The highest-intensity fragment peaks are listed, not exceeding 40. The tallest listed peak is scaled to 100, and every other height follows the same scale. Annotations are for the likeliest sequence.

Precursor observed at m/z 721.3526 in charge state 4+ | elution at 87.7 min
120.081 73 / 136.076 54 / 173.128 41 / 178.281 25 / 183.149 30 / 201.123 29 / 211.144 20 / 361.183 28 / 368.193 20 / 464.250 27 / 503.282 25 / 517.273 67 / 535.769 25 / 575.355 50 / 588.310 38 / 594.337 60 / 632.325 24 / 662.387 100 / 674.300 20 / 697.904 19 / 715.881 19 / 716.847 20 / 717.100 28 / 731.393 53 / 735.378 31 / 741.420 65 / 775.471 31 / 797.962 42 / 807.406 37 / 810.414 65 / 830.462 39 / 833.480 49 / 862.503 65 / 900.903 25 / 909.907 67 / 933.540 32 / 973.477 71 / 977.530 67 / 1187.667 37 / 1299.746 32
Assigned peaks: y5 (575.355); y6 (662.387); y7 (775.471); y8 (862.503); y9 (933.540); b16++ (909.907); y2-NH3 (201.123); y11-H2O++ (588.310); b16-H2O++ (900.903); p-H2O++++ (716.847); p-NH3++++ (717.100); imm(F) (120.081); imm(Y) (136.076)
ID: LGANWNYSHPSDIFSEMASLSPLFAK (low)
Measured neutral mass: 2881.381 Da

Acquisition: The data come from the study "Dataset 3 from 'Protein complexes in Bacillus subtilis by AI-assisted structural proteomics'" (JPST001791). The origin of the sample is Bacillus subtilis subsp. subtilis str. 168. The proteins were cleaved with trypsin. Spectra were acquired on Orbitrap Fusion Lumos.